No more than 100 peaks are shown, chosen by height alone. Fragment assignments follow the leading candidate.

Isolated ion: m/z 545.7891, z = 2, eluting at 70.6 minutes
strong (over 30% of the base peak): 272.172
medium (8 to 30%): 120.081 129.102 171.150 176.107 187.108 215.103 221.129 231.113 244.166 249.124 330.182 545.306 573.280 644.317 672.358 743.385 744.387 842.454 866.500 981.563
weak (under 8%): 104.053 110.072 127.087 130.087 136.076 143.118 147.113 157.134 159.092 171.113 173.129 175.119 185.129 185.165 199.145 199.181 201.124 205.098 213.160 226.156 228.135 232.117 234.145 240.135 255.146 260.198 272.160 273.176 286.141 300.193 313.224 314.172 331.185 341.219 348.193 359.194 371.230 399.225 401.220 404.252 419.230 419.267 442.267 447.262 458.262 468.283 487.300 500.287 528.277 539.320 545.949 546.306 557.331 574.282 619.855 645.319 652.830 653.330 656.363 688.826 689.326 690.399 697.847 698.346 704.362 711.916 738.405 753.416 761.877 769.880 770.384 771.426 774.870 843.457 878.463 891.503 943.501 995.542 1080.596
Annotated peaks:
imm. F	120.081
internal-VA-CO	143.118
imm. W	159.092
internal-VA	171.113
internal-VV-CO	171.150
internal-TV-CO	173.129
y_1	175.119
internal-VV	199.145
internal-TV	201.124
a_2	221.129
b_2-H2O	231.113
b_2-H2O M+1	232.117
b_2	249.124
y_2-NH3	255.146
y_2	272.172
y_2 M+1	273.176
internal-TVV	300.193
b_3-H2O	330.182
b_3-H2O M+1	331.185
b_3	348.193
internal-TVVA	371.230
a_4	419.267
b_4	447.262
b_5-H2O	500.287
y_4	573.280
y_4 M+1	574.282
y_5	644.317
y_5 M+1	645.319
y_6	743.385
y_6 M+1	744.387
y_7	842.454
y_7 M+1	843.457
y_8	943.501
Likeliest peptide: FTVVAWDPR (99%)
Elemental formula: C52H75N13O13; Intensity explained: 54%; Bonds covered: 7 of 8; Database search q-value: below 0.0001; From protein: Biphenyl hydrolase like (Bphl, G3IEG5); Position in protein: 89-97; Taxon: Cricetulus griseus; Neutral mass: 1089.564 Da
Probable second peptide in the scan: DVAIKEPLVDVVDPK, 3+, precursor 546.31. Ions: y_1 147.113, b_2 215.103, y_2 244.166, b_3 286.141, y_3 359.194, b_4 399.225, y_4 458.262, y_5 557.331, b_6 656.363, y_6 672.358, b_7 753.416, y_7 771.426, b_8 866.500, y_9 981.563, b_10 1080.596

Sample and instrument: The sample was sourced from Cricetulus griseus. Conditions of this sample: strain: CHO-K1GS (non-antibody producing); material: cell pellet; medium: CD FortiCHO with 4 mM L-glutamine; treatment: cycloheximide before harvest; dose: 100 µg/ml for 5 min; time: 96 h (exponential phase). The digestion used trypsin. Which instrument and fragmentation? Orbitrap Eclipse and HCD.